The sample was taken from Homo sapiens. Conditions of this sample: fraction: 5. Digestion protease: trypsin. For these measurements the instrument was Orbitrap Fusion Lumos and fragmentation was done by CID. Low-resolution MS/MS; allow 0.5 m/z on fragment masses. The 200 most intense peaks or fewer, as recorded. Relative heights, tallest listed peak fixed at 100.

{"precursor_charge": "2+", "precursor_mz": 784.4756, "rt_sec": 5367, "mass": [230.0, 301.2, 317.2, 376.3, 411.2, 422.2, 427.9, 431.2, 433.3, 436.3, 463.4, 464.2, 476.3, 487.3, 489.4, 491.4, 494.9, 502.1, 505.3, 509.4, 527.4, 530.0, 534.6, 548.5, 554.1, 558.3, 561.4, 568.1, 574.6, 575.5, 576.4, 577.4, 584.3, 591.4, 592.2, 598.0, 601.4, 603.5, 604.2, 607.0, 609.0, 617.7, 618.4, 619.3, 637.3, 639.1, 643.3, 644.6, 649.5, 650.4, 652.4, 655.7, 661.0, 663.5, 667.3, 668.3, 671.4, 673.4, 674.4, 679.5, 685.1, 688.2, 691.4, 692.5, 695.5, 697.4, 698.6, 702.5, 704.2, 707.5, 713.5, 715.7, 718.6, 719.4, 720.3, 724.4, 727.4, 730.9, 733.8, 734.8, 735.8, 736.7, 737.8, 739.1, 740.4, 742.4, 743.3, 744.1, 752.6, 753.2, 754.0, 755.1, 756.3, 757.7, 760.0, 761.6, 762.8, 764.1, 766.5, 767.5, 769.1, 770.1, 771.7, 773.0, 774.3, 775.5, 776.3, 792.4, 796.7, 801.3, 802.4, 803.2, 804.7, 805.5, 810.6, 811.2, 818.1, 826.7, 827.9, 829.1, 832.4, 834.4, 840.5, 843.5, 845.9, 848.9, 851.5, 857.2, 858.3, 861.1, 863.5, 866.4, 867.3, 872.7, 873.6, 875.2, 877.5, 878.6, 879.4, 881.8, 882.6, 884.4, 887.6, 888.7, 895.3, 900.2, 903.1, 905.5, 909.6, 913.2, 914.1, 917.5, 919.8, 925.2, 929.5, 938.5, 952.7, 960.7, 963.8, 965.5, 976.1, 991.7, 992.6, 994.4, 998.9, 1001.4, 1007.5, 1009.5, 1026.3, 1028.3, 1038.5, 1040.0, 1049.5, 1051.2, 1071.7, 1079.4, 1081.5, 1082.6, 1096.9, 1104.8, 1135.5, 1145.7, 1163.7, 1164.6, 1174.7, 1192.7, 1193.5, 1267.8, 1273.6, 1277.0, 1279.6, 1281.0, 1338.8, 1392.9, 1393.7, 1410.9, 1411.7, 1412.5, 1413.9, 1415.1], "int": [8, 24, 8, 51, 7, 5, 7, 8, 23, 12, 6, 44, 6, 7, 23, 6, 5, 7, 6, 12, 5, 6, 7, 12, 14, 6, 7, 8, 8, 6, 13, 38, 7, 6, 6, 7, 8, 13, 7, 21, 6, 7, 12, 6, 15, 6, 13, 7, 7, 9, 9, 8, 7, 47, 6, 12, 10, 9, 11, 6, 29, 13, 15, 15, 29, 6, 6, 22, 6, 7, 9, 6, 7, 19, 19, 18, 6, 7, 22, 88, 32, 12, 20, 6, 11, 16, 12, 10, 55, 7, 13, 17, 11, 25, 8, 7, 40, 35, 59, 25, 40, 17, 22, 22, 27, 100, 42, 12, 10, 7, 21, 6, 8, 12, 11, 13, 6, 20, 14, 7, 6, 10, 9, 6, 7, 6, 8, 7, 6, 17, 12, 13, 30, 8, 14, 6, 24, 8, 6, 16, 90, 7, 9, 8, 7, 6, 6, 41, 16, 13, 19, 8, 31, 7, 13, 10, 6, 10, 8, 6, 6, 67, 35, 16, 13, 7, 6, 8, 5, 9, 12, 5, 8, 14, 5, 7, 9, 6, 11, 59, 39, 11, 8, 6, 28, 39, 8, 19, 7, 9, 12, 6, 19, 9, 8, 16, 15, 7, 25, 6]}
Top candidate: (+229.16)-AYINTISSLK(+229.16)
Match confidence: 0.99
PTMs: a TMT 6/10/11-plex tag on the N-terminus and a TMT 6/10/11-plex tag on K10 | Calculated mass: 1566.9387 Da | Precursor mass error: -1.3 ppm | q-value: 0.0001 | Organism: Homo sapiens | Order not fixed by the main ion series: none
Ions assigned:
  301.2 b1
  376.3 y1
  436.3 a2
  464.2 b2
  489.4 y2
  576.4 y3
  577.4 b3
  663.5 y4
  673.4 b4-H2O
  674.4 b4-NH3
  691.4 b4
  775.5 precursor-H2O^2
  792.4 b5
  877.5 y6
  878.6 y6+i
  905.5 b6
  991.7 y7
  1104.8 y8
  1174.7 b9-H2O
  1192.7 b9
  1193.5 b9+i
  1267.8 y9